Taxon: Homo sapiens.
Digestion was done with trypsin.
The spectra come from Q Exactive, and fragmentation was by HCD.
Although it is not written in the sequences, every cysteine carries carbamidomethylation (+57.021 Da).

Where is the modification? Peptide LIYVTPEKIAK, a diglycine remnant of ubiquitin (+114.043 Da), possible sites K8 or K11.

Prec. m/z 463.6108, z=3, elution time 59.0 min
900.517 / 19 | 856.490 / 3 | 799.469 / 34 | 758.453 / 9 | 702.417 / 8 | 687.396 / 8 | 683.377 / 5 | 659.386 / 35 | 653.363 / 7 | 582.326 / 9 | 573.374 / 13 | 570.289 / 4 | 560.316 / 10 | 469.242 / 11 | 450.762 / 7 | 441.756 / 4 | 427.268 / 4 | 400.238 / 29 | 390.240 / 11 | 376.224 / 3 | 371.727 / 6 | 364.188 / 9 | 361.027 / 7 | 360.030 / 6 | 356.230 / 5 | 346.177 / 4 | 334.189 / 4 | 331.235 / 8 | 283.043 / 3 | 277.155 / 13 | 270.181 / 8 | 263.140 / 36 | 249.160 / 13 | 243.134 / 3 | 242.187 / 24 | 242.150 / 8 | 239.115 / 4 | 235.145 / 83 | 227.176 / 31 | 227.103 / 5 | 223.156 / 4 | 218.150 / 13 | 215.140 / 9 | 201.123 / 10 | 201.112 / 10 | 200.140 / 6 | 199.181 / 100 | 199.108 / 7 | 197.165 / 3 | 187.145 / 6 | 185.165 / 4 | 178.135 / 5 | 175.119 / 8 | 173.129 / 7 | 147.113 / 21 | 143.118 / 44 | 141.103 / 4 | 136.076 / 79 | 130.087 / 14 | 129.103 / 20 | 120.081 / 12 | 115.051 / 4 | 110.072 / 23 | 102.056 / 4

Evidence: y1 at 147.113, y2 at 218.150 and y3 at 331.235. Fits K8. Does not fit K11. It sits on K8: LIYVTPEK[+114.0429]IAK.

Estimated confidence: secure
What each peak is:
ion	m/z
y1	147.113
y2	218.150
y3	331.235
y4	573.374
y5	702.417
y6	799.469
y6++	400.238
y7	900.517
y7++	450.762
b2	227.176
b3	390.240
y1-H2O	129.103
y1-NH3	130.087
y2-H2O	200.140
y2-NH3	201.123
y7-H2O++	441.756
a2	199.181
internal TP	199.108
internal PE	227.103
internal YV-CO	235.145
internal IY-CO	249.160
internal YV	263.140
internal IY	277.155
internal YVT-H2O	346.177
internal K[+114.0429]I	356.230
internal YVT	364.188
internal IYV	376.224
internal K[+114.0429]IA	427.268
internal PEK[+114.0429]	469.242
internal TPEK[+114.0429]	570.289
internal PEK[+114.0429]I	582.326
internal PEK[+114.0429]IA	653.363
immonium E	102.056
immonium Y	136.076